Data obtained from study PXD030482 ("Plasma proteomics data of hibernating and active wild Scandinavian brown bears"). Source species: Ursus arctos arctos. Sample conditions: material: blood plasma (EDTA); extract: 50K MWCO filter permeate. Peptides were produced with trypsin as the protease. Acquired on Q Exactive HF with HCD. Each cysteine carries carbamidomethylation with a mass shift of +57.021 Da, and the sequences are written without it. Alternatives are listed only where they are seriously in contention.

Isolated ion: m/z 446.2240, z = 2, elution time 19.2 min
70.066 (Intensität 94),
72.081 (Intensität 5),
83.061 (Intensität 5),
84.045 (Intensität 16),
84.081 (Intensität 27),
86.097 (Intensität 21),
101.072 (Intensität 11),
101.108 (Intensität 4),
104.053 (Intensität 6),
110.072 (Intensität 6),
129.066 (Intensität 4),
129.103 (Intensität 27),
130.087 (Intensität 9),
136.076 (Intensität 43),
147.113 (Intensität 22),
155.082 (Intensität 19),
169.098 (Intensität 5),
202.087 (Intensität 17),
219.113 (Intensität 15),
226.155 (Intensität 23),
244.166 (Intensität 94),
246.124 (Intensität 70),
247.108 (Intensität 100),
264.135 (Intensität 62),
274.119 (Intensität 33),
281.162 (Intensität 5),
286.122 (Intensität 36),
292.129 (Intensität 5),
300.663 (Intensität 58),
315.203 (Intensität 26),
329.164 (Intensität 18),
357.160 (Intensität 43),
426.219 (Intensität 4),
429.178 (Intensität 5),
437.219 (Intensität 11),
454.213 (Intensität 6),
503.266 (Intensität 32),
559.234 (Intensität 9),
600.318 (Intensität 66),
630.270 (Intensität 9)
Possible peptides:
- QYPGMAPK, 0.99
Theoretical neutral mass: 890.4320 Da
Matched intensity: 75%
Bonds covered: 5 of 7
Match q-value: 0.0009
Observed mass: 890.433 Da
Peptide ends: one end was not made by the enzyme
Stretches of unproven order: Q1-Y2, G4-M5
Fragment ions:
  70.066 imm. P
  84.045 imm. Q-NH3
  84.081 imm. K-NH3
  101.072 a1
  101.108 imm. K
  104.053 imm. M
  129.103 y1-H2O
  130.087 y1-NH3
  136.076 imm. Y
  147.113 y1
  155.082 PG internal
  169.098 AP internal
  226.155 y2-H2O
  244.166 y2
  264.135 a2
  274.119 b2-H2O
  286.122 PGM internal
  292.129 b2
  300.663 y6 2+
  315.203 y3
  357.160 PGMA internal
  429.178 b4-NH3
  437.219 prec-H2O 2+
  454.213 PGMAP internal
  503.266 y5
  559.234 b5-H2O
  600.318 y6
  630.270 b6-H2O